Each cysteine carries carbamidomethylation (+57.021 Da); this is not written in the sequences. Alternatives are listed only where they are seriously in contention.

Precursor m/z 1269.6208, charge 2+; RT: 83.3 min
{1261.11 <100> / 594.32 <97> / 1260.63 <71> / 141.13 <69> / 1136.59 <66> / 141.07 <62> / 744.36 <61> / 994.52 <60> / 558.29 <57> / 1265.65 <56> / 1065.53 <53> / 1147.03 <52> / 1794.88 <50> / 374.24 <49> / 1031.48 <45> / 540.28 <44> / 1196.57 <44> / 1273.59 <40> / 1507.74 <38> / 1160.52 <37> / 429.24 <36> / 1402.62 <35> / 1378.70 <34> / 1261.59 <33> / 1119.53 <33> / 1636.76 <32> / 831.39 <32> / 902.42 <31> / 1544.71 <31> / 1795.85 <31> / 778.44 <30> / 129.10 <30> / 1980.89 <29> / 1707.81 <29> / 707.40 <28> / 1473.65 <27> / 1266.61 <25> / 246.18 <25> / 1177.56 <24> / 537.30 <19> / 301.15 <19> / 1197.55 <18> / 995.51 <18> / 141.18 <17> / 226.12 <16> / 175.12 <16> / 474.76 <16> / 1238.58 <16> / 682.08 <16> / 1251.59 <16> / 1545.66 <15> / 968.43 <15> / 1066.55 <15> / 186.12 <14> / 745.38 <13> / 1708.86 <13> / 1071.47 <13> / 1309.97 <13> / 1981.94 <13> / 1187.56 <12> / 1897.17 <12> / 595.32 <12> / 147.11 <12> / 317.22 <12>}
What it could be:
* GKDKEWSAEELEAASEALGYGAVK, probability 0.99
Chemical formula: C111H172N28O40; Theoretical neutral mass: 2537.2286 Da; From protein: arginine--tRNA ligase (AXG93_3459s1170, A0A176W4C6); Species: Marchantia polymorpha; Precursor neutral mass: 2537.227 Da; Order not shown by the fragments: G1-K2, S15-E16
Peak identities: 147.11 y1, 246.18 y2, 317.22 y3, 374.24 y4, 537.30 y5, 594.32 y6, 707.40 y7, 778.44 y8, 994.52 y10, 1136.59 y12, 1265.65 y13, 1378.70 y14, 1507.74 y15, 1636.76 y16, 1707.81 y17, 1794.88 y18, 1119.53 y21^2, 186.12 b2, 301.15 b3, 429.24 b4, 558.29 b5, 744.36 b6, 831.39 b7, 902.42 b8, 1031.48 b9, 1160.52 b10, 1273.59 b11, 1402.62 b12, 1544.71 b14, 1147.03 b22^2, 1196.57 b23^2, 129.10 y1-H2O, 745.38 y15-H2O^2, 540.28 b5-H2O, 1187.56 b23-H2O^2, 1260.63 precursor-H2O^2, 1261.11 precursor-NH3^2

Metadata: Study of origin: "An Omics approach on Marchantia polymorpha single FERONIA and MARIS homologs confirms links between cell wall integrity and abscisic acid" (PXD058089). Sample source (organism): Marchantia polymorpha. The sample was digested using trypsin. Spectra from Q Exactive Plus, fragmentation method HCD.